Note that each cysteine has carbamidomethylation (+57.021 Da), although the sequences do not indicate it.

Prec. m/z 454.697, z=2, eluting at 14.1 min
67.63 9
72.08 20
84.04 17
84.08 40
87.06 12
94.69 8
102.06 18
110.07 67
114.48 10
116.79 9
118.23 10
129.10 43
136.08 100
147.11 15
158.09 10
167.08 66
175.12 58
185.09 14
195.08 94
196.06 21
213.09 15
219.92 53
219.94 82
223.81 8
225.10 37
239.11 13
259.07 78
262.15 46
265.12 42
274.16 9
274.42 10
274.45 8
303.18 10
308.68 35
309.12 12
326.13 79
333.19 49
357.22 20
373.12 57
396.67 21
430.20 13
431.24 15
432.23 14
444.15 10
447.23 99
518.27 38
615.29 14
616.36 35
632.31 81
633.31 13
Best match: EM(ox)NANASR [confident]
PTMs: oxidation on M2 | Theoretical neutral mass: 907.3818 Da | Backbone bonds with an ion: 6 of 7 | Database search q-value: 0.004 | Organism: Drosophila melanogaster | Precursor neutral mass: 907.379 Da | Order not fixed by the main ion series: E1-M2
Fragment matches: 84.04 (imm(E-18)), 87.06 (imm(N)), 102.06 (a1), 158.09 (y1-17), 175.12 (y1), 213.09 (b2-64), 259.07 (b2-18), 262.15 (y2), 333.19 (y3), 373.12 (b3-18), 430.20 (y4-17), 444.15 (b4-18), 447.23 (y4), 518.27 (y5), 632.31 (y6)

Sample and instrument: Sample: Drosophila melanogaster. The sample: material: flight muscle. Digestion enzyme: trypsin. These are HCD spectra acquired on Q Exactive HF.